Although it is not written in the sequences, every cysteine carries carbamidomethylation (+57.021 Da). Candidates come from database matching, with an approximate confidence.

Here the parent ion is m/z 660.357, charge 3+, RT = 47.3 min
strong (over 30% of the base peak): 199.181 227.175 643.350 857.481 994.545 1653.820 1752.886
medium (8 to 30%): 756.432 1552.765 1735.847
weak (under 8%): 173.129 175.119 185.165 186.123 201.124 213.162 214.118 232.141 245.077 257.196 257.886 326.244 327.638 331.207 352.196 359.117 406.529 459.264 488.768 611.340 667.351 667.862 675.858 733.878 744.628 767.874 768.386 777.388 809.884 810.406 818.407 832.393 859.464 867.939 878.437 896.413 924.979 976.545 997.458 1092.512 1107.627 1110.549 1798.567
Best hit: IIVTSDENLHTLPSGAVGR
Match probability: 0.99
Modifications: none
Theoretical neutral mass: 1978.0484 Da
Intensity explained: 92%
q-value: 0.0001
Species: Plasmodium falciparum
Residues the ladder does not order: S5-D6, P13-S14, G15-A16
Labelled peaks:
y1: 175.119
y2: 232.141
y3: 331.207
y5: 459.264
y7: 643.350
y8: 756.432
y9: 857.481
y10: 994.545
y11: 1107.627
y12++: 611.340
y13++: 675.858
y15: 1552.765
y16: 1653.820
y17: 1752.886
b2: 227.175
b3: 326.244
y10-H2O: 976.545
y10-H2O++: 488.768
y13-NH3++: 667.351
y15-H2O++: 767.874
y15-NH3++: 768.386
y16-H2O++: 818.407
y17-NH3: 1735.847
y17-H2O++: 867.939
y18-NH3++: 924.979
a2: 199.181
int. VT-CO: 173.129
int. VT: 201.124
int. DE: 245.077
int. LHT: 352.196
int. DEN: 359.117

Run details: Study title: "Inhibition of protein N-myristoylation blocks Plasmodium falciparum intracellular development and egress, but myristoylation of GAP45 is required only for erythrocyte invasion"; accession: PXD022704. The specimen is from Plasmodium falciparum 3D7. The study tests how inhibiting N-myristoyltransferase with IMP-1002 during schizogony affects protein myristoylation in synchronized blood-stage Plasmodium falciparum. Parasites were metabolically labelled with the myristic acid analogue YnMyr for 11 hours (34 to 45 hours post-invasion) in the presence of IMP-1002 or DMSO. Labelled proteins were click-tagged, enriched on neutravidin and quantified label-free, with 3 biological replicates each injected 3 times. Sample details: strain: 3D7; material: schizont-stage parasites (saponin-lysed infected erythrocytes); treatment: vehicle (DMSO); time: 11 hours labelling, 34 to 45 hours post-invasion; medium: RPMI 1640 with Albumax II; extract: YnMyr-labelled proteins, neutravidin enriched. Digest: trypsin. The instrument in this experiment was Q Exactive.